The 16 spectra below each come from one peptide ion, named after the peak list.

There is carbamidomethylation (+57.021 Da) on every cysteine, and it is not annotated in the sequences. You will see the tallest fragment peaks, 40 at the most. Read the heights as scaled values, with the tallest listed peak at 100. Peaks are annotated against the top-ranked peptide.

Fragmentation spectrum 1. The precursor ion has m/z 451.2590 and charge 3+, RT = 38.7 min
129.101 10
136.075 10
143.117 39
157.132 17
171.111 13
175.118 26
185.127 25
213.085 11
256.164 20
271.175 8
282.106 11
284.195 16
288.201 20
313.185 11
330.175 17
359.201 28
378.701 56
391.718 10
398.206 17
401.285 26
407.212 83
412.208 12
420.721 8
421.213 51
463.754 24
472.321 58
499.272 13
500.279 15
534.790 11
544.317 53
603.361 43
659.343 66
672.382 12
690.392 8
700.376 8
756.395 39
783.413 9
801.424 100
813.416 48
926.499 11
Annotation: 175.118 y1 +R, 359.201 y3 +PS, 544.317 y5 +GK, 659.343 y6 +D, 330.175 y6²⁺, 756.395 y7 +P, 378.701 y7²⁺, 813.416 y8 +G, 407.212 y8²⁺, 926.499 y9 +L, 463.754 y9²⁺, 499.272 y10²⁺ +A, 534.790 y11²⁺ +A, 171.111 b2 +GI, 284.195 b3 +I, 398.206 y8-H2O²⁺, 143.117 a2, 157.132 int(IA-CO), 185.127 int(IA), 213.085 int(PD), 256.164 int(IAA), 313.185 int(KPS)
Best hit: GIIAALGPDGKPSR
How sure: 0.99
Explained intensity: 61%
Bonds covered: 10 of 13
Measured neutral mass: 1350.755 Da

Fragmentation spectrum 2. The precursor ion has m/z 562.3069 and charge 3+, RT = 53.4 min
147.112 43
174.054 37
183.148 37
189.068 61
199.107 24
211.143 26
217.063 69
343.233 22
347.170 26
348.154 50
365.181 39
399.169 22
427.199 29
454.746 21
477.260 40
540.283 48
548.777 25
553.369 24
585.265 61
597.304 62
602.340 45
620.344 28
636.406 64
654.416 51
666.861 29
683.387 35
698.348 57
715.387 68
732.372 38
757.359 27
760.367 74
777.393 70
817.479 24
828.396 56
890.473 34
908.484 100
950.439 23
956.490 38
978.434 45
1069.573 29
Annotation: 757.359 y6, 828.396 y7 +A, 956.490 y8 +K, 1069.573 y9 +I, 620.344 y11²⁺ +AV
Best hit: VAFQAVIKAGQYAYR
How sure: 0.90
Explained intensity: 10%
Bonds covered: 5 of 14
Measured neutral mass: 1683.899 Da

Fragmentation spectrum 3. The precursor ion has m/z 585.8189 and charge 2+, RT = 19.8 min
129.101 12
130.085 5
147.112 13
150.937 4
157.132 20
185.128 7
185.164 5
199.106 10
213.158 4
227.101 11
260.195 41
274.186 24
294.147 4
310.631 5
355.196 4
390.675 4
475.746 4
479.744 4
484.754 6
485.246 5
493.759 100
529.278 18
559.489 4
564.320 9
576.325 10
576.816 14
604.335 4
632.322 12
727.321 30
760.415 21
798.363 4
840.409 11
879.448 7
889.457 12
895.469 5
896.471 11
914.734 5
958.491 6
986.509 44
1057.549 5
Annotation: 147.112 y1 +K, 260.195 y2 +L, 632.322 y5 +EQD, 760.415 y6 +K, 889.457 y7 +E, 986.509 y8 +P, 493.759 y8²⁺, 1057.549 y9 +A, 529.278 y9²⁺, 185.128 b2 +IA, 129.101 y1-H2O, 130.085 y1-NH3, 484.754 y8-H2O²⁺, 485.246 y8-NH3²⁺, 157.132 a2, 576.816 p-H2O²⁺, 199.106 int(PE-CO), 227.101 int(PE), 355.196 int(PEK), 727.321 int(PEKEQD)
Best hit: IAPEKEQDLK
How sure: 0.99
Explained intensity: 75%
Bonds covered: 7 of 9
Measured neutral mass: 1169.623 Da

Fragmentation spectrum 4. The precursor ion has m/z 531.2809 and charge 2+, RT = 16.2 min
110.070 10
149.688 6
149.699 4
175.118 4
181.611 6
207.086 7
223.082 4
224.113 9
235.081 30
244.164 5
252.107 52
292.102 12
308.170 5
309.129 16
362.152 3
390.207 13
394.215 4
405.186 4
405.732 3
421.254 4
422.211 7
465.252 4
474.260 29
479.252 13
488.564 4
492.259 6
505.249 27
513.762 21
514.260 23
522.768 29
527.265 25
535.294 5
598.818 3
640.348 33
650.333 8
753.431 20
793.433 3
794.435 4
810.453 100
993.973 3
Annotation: 175.118 y1 +R, 390.207 y4 +SGA, 527.265 y5 +H, 640.348 y6 +L, 753.431 y7 +L, 810.453 y8 +G, 405.732 y8²⁺, 474.260 y9²⁺ +H, 252.107 b2 +NH, 309.129 b3 +G, 422.211 b4 +L, 535.294 b5 +L, 793.433 y8-NH3, 465.252 y9-H2O²⁺, 235.081 b2-NH3, 292.102 b3-NH3, 405.186 b4-NH3, 224.113 a2, 394.215 a4, 522.768 p-NH3²⁺, 308.170 int(HGL), 421.254 int(HGLL), 110.070 imm(H)
Best hit: NHGLLHSGAR
How sure: 0.99
Explained intensity: 74%
Bonds covered: 7 of 9
Measured neutral mass: 1060.547 Da

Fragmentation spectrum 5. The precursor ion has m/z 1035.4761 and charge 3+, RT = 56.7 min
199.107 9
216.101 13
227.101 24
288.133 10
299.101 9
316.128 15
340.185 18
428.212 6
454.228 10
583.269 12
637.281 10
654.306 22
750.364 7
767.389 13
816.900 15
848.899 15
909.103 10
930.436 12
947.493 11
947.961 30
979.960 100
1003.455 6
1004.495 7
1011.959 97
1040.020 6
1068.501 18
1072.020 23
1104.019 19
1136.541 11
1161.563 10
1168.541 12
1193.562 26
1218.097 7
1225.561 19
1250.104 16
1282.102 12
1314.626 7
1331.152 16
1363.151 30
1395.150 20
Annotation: 947.493 y9, 848.899 y15²⁺, 1011.959 y18²⁺ +PND, 1068.501 y19²⁺ +I, 1104.019 y20²⁺ +A, 1168.541 y21²⁺ +E, 1225.561 y22²⁺ +N, 1282.102 y23²⁺ +L, 1395.150 y25²⁺ +PE, 930.436 y25³⁺, 316.128 b2 +WE, 816.900 y15-CH4SO²⁺, 979.960 y18-CH4SO²⁺, 1003.455 y18-NH3²⁺, 1072.020 y20-CH4SO²⁺, 1136.541 y21-CH4SO²⁺, 1193.562 y22-CH4SO²⁺, 1250.104 y23-CH4SO²⁺, 1363.151 y25-CH4SO²⁺, 288.133 a2, 340.185 int(PEL), 428.212 int(LNEA), 454.228 int(PELN), 583.269 int(PELNE), 654.306 int(PELNEA)
Best hit: WEPELNEAIPNDERDTTM(+15.99)PAAM(+15.99)ATTLR
How sure: 0.90
Explained intensity: 76%
Bonds covered: 9 of 26
Measured neutral mass: 3103.406 Da

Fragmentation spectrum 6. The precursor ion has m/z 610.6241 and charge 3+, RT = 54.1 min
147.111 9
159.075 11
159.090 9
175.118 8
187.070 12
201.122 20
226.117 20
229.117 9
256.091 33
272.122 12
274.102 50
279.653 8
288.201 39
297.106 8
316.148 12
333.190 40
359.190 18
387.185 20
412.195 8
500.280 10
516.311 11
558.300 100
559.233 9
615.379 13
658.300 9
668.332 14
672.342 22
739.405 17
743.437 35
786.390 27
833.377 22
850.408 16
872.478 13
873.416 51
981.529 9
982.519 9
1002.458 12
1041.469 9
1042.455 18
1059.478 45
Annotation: 147.111 y1 +K, 333.190 y2 +W, 558.300 y4 +PQ, 279.653 y4²⁺, 672.342 y5 +N, 786.390 y6 +N, 873.416 y7 +S, 1002.458 y8 +E, 1059.478 y9 +G, 159.075 b2 +AS, 274.102 b3 +D, 387.185 b4 +L, 658.300 b7 +VDG, 1041.469 y9-H2O, 1042.455 y9-NH3, 256.091 b3-H2O, 359.190 a4, 187.070 int(GE), 201.122 int(DL-CO), 226.117 int(PQ), 229.117 int(DL), 272.122 int(VDG), 316.148 int(SDL), 412.195 int(PQW), 159.090 imm(W)
Best hit: ASDLVDGLGESNNPQWK
How sure: 0.99
Explained intensity: 72%
Bonds covered: 12 of 16
Measured neutral mass: 1828.850 Da

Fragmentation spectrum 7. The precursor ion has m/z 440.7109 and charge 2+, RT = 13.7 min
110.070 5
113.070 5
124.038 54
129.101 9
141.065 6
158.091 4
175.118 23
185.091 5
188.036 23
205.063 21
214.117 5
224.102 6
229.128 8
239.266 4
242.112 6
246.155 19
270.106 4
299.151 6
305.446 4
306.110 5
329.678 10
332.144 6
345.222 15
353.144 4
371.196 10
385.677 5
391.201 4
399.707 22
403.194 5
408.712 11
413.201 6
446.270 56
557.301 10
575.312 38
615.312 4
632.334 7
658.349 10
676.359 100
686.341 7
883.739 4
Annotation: 175.118 y1 +R, 246.155 y2 +A, 345.222 y3 +V, 446.270 y4 +T, 575.312 y5 +E, 676.359 y6 +T, 205.063 b2 +GM(+15.99), 306.110 b3 +T, 158.091 y1-NH3, 229.128 y2-NH3, 557.301 y5-H2O, 658.349 y6-H2O, 329.678 y6-H2O²⁺, 403.194 y7-H2O²⁺, 141.065 b2-CH4SO, 242.112 b3-CH4SO, 408.712 p-CH4SO²⁺, 332.144 int(TET)
Best hit: GM(+15.99)TETVAR
How sure: 0.99
Explained intensity: 63%
Bonds covered: 6 of 7
Measured neutral mass: 879.407 Da

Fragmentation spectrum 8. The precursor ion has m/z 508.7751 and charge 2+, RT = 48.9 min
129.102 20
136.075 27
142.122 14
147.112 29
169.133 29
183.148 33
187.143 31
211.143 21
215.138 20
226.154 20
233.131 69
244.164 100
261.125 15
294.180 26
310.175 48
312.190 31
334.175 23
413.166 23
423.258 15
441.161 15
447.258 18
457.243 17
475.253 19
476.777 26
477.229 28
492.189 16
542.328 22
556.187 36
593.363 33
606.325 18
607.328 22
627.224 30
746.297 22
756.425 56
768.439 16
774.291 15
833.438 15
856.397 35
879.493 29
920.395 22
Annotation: 147.112 y1 +K, 310.175 y2 +Y, 423.258 y3 +I, 593.363 y5 +GL, 756.425 y6 +Y, 261.125 b2 +M(+15.99)L, 129.102 y1-H2O, 233.131 a2, 476.777 p-CH4SO²⁺, 334.175 int(LYG), 447.258 int(LYGL), 136.075 imm(Y)
Best hit: M(+15.99)LYGLIYK
How sure: 0.99
Explained intensity: 34%
Bonds covered: 5 of 7
Measured neutral mass: 1015.536 Da

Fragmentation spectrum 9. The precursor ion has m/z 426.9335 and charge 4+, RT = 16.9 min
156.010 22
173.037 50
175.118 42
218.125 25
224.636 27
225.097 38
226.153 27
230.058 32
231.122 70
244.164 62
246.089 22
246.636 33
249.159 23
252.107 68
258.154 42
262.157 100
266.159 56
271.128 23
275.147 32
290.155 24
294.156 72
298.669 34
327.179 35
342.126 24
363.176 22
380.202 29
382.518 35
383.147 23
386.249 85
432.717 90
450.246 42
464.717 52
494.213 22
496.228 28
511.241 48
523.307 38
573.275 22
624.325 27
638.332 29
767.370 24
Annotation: 175.118 y1 +R, 450.246 y3 +KM(+15.99), 294.156 y4²⁺ +H, 464.717 y7²⁺ +PED, 258.154 y2-CH4SO, 386.249 y3-CH4SO, 523.307 y4-CH4SO, 262.157 y4-CH4SO²⁺, 638.332 y5-CH4SO, 432.717 y7-CH4SO²⁺
Best hit: M(+15.99)NFSHGSPEDHKM(+15.99)R
How sure: 0.90
Explained intensity: 37%
Bonds covered: 4 of 13
Measured neutral mass: 1703.705 Da

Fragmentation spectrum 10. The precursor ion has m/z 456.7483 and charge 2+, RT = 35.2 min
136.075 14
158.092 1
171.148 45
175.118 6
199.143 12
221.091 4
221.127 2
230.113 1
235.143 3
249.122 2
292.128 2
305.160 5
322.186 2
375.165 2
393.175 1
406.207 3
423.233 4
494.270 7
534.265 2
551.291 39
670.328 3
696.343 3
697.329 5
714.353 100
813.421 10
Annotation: 175.118 y1 +R, 322.186 y2 +F, 423.233 y3 +T, 494.270 y4 +A, 551.291 y5 +G, 714.353 y6 +Y, 813.421 y7 +V, 199.143 b2 +VV, 158.092 y1-NH3, 305.160 y2-NH3, 406.207 y3-NH3, 534.265 y5-NH3, 696.343 y6-H2O, 697.329 y6-NH3, 171.148 a2, 221.091 int(YG), 221.127 int(TF-CO), 230.113 int(GAT), 249.122 int(TF), 292.128 int(YGA), 393.175 int(YGAT), 136.075 imm(Y)
Best hit: VVYGATFR
How sure: 0.99
Explained intensity: 97%
Bonds covered: 7 of 7
Measured neutral mass: 911.482 Da

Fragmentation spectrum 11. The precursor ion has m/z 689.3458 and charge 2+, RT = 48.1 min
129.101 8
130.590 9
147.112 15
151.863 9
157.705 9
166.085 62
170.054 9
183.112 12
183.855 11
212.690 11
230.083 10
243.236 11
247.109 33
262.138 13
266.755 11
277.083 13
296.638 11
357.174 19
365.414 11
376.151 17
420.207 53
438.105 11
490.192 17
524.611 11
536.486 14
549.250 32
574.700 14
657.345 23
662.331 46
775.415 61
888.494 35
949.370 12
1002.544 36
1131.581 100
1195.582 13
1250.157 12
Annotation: 147.112 y1 +K, 262.138 y2 +D, 420.207 y4 +SA, 549.250 y5 +E, 662.331 y6 +L, 775.415 y7 +L, 888.494 y8 +L, 1002.544 y9 +N, 1131.581 y10 +E, 247.109 b2 +VM(+15.99), 376.151 b3 +E, 490.192 b4 +N, 129.101 y1-H2O, 183.112 b2-CH4SO, 657.345 p-CH4SO²⁺, 277.083 int(M(+15.99)E), 357.174 int(ENL)
Best hit: VM(+15.99)ENLLLESADK
How sure: 0.99
Explained intensity: 67%
Bonds covered: 9 of 11
Measured neutral mass: 1376.677 Da

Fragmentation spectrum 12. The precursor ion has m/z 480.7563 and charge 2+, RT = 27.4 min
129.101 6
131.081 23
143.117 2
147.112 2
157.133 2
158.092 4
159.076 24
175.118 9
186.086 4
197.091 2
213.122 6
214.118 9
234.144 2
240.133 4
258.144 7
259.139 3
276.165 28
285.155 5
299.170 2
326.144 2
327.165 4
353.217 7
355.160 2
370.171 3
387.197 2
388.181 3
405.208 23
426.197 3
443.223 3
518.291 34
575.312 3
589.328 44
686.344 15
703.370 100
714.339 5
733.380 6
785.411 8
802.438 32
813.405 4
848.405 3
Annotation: 175.118 y1 +R, 276.165 y2 +T, 405.208 y3 +E, 518.291 y4 +I, 589.328 y5 +A, 703.370 y6 +N, 802.438 y7 +V, 159.076 b2 +SA, 258.144 b3 +V, 443.223 b5 +NA, 158.092 y1-NH3, 259.139 y2-NH3, 387.197 y3-H2O, 388.181 y3-NH3, 686.344 y6-NH3, 785.411 y7-NH3, 240.133 b3-H2O, 355.160 b4-NH3, 426.197 b5-NH3, 131.081 a2, 186.086 int(NA), 214.118 int(VN), 285.155 int(AVN), 299.170 int(NAI)
Best hit: SAVNAIETR
How sure: 0.99
Explained intensity: 87%
Bonds covered: 7 of 8
Measured neutral mass: 959.498 Da

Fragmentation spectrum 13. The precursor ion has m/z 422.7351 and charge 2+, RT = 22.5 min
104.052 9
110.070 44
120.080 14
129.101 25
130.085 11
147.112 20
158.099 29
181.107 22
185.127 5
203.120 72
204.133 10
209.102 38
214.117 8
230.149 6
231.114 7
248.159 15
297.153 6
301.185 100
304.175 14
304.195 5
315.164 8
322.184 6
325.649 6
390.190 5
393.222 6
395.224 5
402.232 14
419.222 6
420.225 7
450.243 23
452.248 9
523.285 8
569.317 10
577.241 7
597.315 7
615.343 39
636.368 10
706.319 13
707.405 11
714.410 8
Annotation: 147.112 y1 +K, 248.159 y2 +T, 395.224 y3 +F, 452.248 y4 +G, 523.285 y5 +A, 636.368 y6 +L, 707.405 y7 +A, 209.102 b2 +HA, 322.184 b3 +L, 393.222 b4 +A, 450.243 b5 +G, 597.315 b6 +F, 129.101 y1-H2O, 130.085 y1-NH3, 230.149 y2-H2O, 304.175 b3-H2O, 181.107 a2, 569.317 a6, 185.127 int(AL), 110.070 imm(H), 120.080 imm(F)
Best hit: HALAGFTK
How sure: 0.99
Explained intensity: 46%
Bonds covered: 7 of 7
Measured neutral mass: 843.456 Da

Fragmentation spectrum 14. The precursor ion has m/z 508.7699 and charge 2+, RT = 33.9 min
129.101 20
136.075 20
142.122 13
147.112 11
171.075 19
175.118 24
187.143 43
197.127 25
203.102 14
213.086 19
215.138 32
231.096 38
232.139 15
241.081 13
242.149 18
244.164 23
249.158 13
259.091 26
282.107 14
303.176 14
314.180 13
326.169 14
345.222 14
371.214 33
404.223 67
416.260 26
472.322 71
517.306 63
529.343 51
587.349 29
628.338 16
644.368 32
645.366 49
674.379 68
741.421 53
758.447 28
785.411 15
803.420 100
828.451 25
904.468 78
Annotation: 175.118 y1 +R, 232.139 y2 +G, 345.222 y3 +I, 416.260 y4 +A, 529.343 y5 +L, 644.368 y6 +D, 741.421 y7 +P, 371.214 y7²⁺, 828.451 y8 +S, 171.075 b2-H2O, 242.149 int(AIG), 326.169 int(PDL)
Best hit: TSSPDLAIGR
How sure: 0.99
Explained intensity: 26%
Bonds covered: 8 of 9
Measured neutral mass: 1015.525 Da

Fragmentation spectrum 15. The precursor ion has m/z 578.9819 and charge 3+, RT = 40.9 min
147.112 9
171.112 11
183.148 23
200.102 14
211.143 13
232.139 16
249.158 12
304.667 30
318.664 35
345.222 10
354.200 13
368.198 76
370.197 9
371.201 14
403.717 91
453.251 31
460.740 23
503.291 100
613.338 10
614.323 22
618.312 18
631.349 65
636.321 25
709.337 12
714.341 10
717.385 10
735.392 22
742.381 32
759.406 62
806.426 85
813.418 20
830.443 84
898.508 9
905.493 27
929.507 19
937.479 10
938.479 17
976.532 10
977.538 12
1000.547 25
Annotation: 232.139 y2 +GR, 345.222 y3 +L, 503.291 y5 +GT, 631.349 y6 +Q, 759.406 y7 +Q, 830.443 y8 +A, 929.507 y9 +V, 1000.547 y10 +A, 636.321 b5, 318.664 b5²⁺, 735.392 b6 +V, 368.198 b6²⁺, 806.426 b7 +A, 403.717 b7²⁺, 905.493 b8 +V, 453.251 b8²⁺, 976.532 b9 +A, 613.338 y6-H2O, 614.323 y6-NH3, 742.381 y7-NH3, 371.201 y7-H2O²⁺, 813.418 y8-NH3, 370.197 b3-H2O, 618.312 b5-H2O, 717.385 b6-H2O, 171.112 int(VA), 200.102 int(AQ), 977.538 b9 13C
Best hit: HLHTFVAVAQQGTLGR
How sure: 0.99
Explained intensity: 84%
Bonds covered: 9 of 15
Measured neutral mass: 1733.924 Da

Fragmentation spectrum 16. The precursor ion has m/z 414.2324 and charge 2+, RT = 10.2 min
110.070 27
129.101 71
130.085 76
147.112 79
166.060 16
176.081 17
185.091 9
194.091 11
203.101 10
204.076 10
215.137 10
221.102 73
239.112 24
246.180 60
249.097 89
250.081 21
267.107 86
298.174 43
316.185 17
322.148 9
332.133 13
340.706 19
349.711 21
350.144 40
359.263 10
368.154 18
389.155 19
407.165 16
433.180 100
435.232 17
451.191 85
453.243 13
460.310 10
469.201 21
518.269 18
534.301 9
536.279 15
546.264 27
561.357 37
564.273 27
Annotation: 147.112 y1 +K, 246.180 y2 +V, 359.263 y3 +I, 460.310 y4 +T, 561.357 y5 +T, 349.711 y6²⁺ +H, 267.107 b2 +EH, 368.154 b3 +T, 469.201 b4 +T, 129.101 y1-H2O, 130.085 y1-NH3, 340.706 y6-H2O²⁺, 249.097 b2-H2O, 350.144 b3-H2O, 451.191 b4-H2O, 564.273 b5-H2O, 239.112 a2, 185.091 int(TT-H2O), 203.101 int(TT), 215.137 int(TI), 298.174 int(TTI-H2O), 316.185 int(TTI), 453.243 int(HTTI), 110.070 imm(H)
Best hit: EHTTIVK
How sure: 0.99
Explained intensity: 70%
Bonds covered: 6 of 6
Measured neutral mass: 826.450 Da

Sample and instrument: Proteins were proteolysed with trypsin. Note that the data were acquired on Orbitrap Fusion Lumos with HCD fragmentation.